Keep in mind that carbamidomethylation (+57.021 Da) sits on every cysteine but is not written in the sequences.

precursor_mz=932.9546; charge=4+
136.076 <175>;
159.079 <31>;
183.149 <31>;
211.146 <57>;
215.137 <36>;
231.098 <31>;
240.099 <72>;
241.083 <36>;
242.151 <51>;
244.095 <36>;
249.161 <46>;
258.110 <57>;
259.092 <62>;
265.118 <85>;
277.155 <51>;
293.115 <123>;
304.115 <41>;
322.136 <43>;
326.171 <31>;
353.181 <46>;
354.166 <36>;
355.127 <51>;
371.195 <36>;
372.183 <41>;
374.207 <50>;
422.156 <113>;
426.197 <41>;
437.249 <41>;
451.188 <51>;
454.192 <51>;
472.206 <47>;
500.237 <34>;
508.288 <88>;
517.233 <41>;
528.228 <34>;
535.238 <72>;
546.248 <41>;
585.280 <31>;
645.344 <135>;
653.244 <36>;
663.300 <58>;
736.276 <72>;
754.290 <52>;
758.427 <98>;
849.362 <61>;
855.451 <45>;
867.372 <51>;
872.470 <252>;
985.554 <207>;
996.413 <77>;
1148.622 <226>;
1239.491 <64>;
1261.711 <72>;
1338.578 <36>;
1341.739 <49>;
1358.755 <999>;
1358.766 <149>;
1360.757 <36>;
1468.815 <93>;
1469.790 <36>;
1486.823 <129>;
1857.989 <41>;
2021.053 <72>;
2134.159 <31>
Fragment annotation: 437.249: y3, 508.288: y4, 645.344: y5, 758.427: y6, 872.470: y7, 985.554: y8, 1148.622: y9, 1261.711: y10, 1358.755: y11, 1486.823: y12, 1857.989: y15, 2021.053: y16, 2134.159: y17, 159.079: b2, 322.136: b3, 451.188: b4, 653.244: b6, 754.290: b7, 867.372: b8, 996.413: b9, 1239.491: b11, 1338.578: b12, 855.451: y7-NH3, 1341.739: y11-NH3, 1469.790: y12-NH3, 736.276: b7-H2O, 849.362: b8-H2O, 183.149: PL-CO internal, 211.146: PL internal, 215.137: TL internal, 231.098: EE-CO internal, 240.099: EQ-H2O internal, 241.083: EE-H2O internal, 242.151: QL internal, 244.095: QD internal, 249.161: LY-CO internal, 258.110: EQ internal, 259.092: EE internal, 265.118: YE-CO internal, 277.155: LY internal, 293.115: YE internal, 304.115: SDT internal, 353.181: LEQ-H2O internal, 371.195: LEQ internal, 374.207: PLY internal, 422.156: YEE internal, 472.206: EQDV internal, 500.237: EELQ internal, 535.238: LYEE internal, 136.076: immonium Y
Peptide call: SAYESDTLEQDVEQLYEELQPLYLNLHAYVR
Chance of being right: 99%
PTMs: none; Calculated mass: 3727.7894 Da; Bonds covered: 22 of 30; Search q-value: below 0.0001; Measured neutral mass: 3727.789 Da

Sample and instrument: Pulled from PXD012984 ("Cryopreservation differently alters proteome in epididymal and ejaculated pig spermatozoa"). The sample was obtained from Sus scrofa domesticus. The study compares the proteome of fresh and frozen-thawed boar spermatozoa taken from the cauda epididymis and from the ejaculate of the same boars, which differ in how well they survive freezing. Four sperm sources (fresh and frozen-thawed, epididymal and ejaculated) were quantified by SWATH with three technical replicates each. Enzyme used for proteolysis: trypsin. MS used: TripleTOF 5600.